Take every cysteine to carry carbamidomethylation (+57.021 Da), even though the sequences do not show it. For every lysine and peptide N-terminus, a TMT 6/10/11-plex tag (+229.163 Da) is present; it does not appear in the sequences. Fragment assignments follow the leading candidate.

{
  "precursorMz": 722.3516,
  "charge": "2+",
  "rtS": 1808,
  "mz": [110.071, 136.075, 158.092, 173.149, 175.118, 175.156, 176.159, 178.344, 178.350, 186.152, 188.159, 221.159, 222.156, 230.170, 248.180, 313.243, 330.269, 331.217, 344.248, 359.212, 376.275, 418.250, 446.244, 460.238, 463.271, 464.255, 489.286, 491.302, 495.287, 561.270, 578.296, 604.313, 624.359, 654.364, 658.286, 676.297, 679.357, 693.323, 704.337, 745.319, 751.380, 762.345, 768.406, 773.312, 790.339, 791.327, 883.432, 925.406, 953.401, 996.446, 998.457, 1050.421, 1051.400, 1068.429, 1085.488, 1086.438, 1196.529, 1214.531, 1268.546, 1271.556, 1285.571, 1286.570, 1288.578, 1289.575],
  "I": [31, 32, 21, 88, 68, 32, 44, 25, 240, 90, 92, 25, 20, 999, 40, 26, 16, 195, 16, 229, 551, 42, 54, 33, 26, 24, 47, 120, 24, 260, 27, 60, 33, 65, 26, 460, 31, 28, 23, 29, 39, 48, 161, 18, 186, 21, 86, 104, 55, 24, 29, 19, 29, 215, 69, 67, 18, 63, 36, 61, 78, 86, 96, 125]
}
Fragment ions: 136.08 Imm-Y, 230.17 whole tag, 331.22 a1, 359.21 b1, 376.28 y1, 418.25 a2, 446.24 b2, 491.30 y2, 561.27 b3, 654.36 y3, 658.29 b4-H2O, 676.30 b4, 751.38 y4-NH3, 762.35 a5, 768.41 y4, 773.31 b5-NH3, 790.34 b5, 883.43 y5, 925.41 a6, 953.40 b6, 998.46 y6, 1050.42 b7-H2O, 1051.40 b7-NH3, 1068.43 b7, 1085.49 y7
Putative peptide: ESDDNYDK (99%)
Mods: only the fixed ones | Chemical formula: C55[13C]8H96N12[15N]2O24 | Mass error: -3.1 ppm | Matched intensity: 68% | Protein: O-phosphoseryl-tRNA(Sec) selenium transferase (SEPSECS, Q9HD40) | Protein positions: 468-475 | Precursor neutral mass: 1442.689 Da

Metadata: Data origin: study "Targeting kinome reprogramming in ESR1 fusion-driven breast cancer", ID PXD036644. The study covers Homo sapiens and Mus musculus. Recorded for this sample: material: patient-derived xenograft tumor; clinical group: ER-positive breast cancer; fraction: 04. Proteolysis: trypsin. How were the spectra acquired? On LTQ Orbitrap, using HCD.